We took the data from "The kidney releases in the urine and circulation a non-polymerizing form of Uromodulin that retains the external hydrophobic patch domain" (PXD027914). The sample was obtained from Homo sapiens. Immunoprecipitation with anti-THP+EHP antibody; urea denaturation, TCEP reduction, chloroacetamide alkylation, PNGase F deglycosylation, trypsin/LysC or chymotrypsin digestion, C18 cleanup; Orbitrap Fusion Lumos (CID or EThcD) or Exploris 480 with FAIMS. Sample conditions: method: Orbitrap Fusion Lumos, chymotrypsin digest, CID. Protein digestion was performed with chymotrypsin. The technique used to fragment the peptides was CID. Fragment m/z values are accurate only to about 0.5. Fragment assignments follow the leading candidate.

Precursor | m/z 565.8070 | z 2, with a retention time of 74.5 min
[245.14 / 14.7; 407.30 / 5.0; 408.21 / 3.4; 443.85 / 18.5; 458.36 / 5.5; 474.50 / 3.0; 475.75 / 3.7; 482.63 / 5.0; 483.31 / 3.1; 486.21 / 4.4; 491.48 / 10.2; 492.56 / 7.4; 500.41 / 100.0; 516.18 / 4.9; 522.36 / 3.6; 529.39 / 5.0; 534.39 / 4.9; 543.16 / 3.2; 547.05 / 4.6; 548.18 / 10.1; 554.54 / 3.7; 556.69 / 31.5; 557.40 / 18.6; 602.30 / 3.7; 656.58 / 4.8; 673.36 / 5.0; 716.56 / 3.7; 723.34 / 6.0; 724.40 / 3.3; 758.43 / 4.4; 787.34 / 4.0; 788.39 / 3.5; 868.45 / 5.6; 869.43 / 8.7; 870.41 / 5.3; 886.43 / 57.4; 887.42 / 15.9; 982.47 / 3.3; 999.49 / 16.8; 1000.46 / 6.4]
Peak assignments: 245.14 y2+ +LL, 458.36 y4+ +NV, 529.39 y5+ +A, 758.43 y7+ +DN, 602.30 b6+, 673.36 b7+ +A, 787.34 b8+ +N, 886.43 b9+ +V, 999.49 b10+ +L, 868.45 b9-H2O+, 869.43 b9-NH3+, 982.47 b10-NH3+, 556.69 precursor-H2O++, 870.41 b9-NH3+ 13C, 887.42 b9+ 13C, 1000.46 b10+ 13C
First choice: TATVDNANVLL
Estimated confidence: very high
Next best: none close
Monoisotopic mass: 1129.5979 Da
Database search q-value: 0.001
Protein's organism: Homo sapiens
Precursor neutral mass: 1129.599 Da
Order not fixed by the main ion series: T1-V4, D5-N6